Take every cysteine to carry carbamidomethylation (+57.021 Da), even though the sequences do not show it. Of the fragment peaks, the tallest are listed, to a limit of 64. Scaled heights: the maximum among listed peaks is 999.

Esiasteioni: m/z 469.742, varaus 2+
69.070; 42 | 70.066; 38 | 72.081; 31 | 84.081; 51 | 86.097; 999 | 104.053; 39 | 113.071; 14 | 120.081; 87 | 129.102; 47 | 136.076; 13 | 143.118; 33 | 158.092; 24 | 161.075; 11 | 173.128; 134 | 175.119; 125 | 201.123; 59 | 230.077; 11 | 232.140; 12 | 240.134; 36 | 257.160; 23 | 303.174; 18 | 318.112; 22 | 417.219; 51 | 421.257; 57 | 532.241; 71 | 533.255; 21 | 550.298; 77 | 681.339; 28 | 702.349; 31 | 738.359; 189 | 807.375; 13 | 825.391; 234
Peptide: ISGMEFVR - very high
Share of listed intensity explained: 82%; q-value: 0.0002; Protein: Dihydropyrimidine dehydrogenase [NADP(+)] (DPMN_064055, A0A9D4CCY5); Protein positions: 403-410; Species: Dreissena polymorpha; Precursor neutral mass: 937.469 Da
Explained peaks:
- Imm-V, 72.081
- Imm-L/I, 86.097
- Imm-M, 104.053
- Imm-F, 120.081
- y_1-NH3+, 158.092
- a_2+, 173.128
- y_1+, 175.119
- b_2+, 201.123
- b_3-H2O+, 240.134
- y_2-NH3+, 257.160
- int. GME, 318.112
- y_3+, 421.257
- y_4+, 550.298
- y_5+, 681.339
- y_6+, 738.359
- y_7-H2O+, 807.375
- y_7+, 825.391

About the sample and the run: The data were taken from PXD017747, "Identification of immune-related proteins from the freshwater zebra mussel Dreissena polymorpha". The origin of the sample is Dreissena polymorpha. Proteins were subjected to digestion with trypsin. The mass spectrometer was Q Exactive HF.